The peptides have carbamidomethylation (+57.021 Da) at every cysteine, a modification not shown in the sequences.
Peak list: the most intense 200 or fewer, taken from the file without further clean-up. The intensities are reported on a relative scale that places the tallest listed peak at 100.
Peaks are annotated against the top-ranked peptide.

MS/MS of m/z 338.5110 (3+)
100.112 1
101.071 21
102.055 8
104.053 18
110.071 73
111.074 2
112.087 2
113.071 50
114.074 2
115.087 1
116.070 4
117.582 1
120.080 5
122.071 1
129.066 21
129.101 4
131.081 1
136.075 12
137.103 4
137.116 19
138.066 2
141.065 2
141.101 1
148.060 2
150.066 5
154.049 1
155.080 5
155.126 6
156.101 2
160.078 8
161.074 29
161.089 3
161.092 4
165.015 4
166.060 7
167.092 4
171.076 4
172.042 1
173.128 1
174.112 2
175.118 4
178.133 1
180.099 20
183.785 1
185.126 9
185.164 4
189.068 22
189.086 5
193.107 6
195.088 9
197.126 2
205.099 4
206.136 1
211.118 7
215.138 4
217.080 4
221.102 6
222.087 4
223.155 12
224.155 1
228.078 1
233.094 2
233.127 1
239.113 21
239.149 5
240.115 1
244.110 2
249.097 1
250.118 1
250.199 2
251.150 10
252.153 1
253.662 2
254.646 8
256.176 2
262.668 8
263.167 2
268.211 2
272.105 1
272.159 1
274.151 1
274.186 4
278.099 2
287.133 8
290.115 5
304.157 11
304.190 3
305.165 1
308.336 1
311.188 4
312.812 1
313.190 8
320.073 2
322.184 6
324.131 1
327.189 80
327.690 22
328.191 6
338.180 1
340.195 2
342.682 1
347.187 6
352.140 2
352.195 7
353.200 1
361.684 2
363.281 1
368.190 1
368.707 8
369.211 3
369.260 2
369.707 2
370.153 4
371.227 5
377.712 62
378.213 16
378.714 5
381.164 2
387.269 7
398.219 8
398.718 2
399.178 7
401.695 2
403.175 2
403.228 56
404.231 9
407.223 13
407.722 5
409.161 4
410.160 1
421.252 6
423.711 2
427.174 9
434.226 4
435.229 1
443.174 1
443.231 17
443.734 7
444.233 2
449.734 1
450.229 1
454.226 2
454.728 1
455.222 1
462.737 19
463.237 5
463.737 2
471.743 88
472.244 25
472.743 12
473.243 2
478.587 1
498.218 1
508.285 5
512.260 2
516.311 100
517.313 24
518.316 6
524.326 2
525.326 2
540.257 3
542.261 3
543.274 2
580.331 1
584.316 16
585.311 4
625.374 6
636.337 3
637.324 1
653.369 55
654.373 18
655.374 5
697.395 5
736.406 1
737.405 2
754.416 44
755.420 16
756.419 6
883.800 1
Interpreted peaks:
| m/z | ion |
|---|---|
| 148.060 | y1 +E |
| 304.157 | y2 +R |
| 403.228 | y3 +V |
| 516.311 | y4 +I |
| 653.369 | y5 +H |
| 327.189 | y5^2 |
| 754.416 | y6 +T |
| 377.712 | y6^2 |
| 443.231 | y7^2 +M |
| 471.743 | y8^2 +G |
| 129.066 | b2 +AG |
| 287.133 | y2-17 |
| 636.337 | y5-17 |
| 736.406 | y6-18 |
| 368.707 | y6-18^2 |
| 434.226 | y7-18^2 |
| 462.737 | y8-18^2 |
| 101.071 | a2 |
| 161.074 | int GM-28 |
| 189.068 | int GM |
| 205.099 | int MT-28 |
| 211.118 | int TH-28 |
| 221.102 | int TH-18 |
| 223.155 | int HI-28 |
| 233.094 | int MT |
| 239.113 | int TH |
| 251.150 | int HI |
| 256.176 | int VR |
| 272.105 | int GMT-18 |
| 290.115 | int GMT |
| 352.140 | int MTH-18 |
| 352.195 | int THI |
| 369.260 | int IVR |
| 370.153 | int MTH |
| 427.174 | int GMTH |
| 102.055 | imm(E) |
| 104.053 | imm(M) |
| 110.071 | imm(H) |
| 112.087 | imm(R-17) |
| 111.074 | imm(H) 13C |
| 240.115 | int TH 13C |
| 252.153 | int HI 13C |
| 327.690 | y5^2 13C |
| 328.191 | y5^2 13C2 |
| 353.200 | int THI 13C |
| 369.211 | y6-18^2 13C |
| 378.213 | y6^2 13C |
| 378.714 | y6^2 13C2 |
| 404.231 | y3 13C |
| 443.734 | y7^2 13C |
| 444.233 | y7^2 13C2 |
| 463.237 | y8-18^2 13C |
| 463.737 | y8-18^2 13C2 |
| 472.244 | y8^2 13C |
| 472.743 | y8^2 13C2 |
| 473.243 | y8^2 13C3 |
| 517.313 | y4 13C |
| 518.316 | y4 13C2 |
| 654.373 | y5 13C |
| 655.374 | y5 13C2 |
| 755.420 | y6 13C |
| 756.419 | y6 13C2 |
Proposed peptide: AGMTHIVRE
Posterior probability: 99%
Could also be: none
Chemical formula: C42H72N14O13S | Explained intensity: 69% | Organism: Homo sapiens | Precursor neutral mass: 1012.511 Da | Stretches of unproven order: none

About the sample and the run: Organism of origin: Homo sapiens. Sample conditions: material: cultured cells; method: SILAC triplex (light, medium, heavy), Q Exactive HCD DDA; mixed cell types: embryonic stem cells, embryonic stem cell-derived MSC, bone marrow-derived MSC; extract: chromatin-bound protein fraction; fraction: 8. Fragmentation | HCD.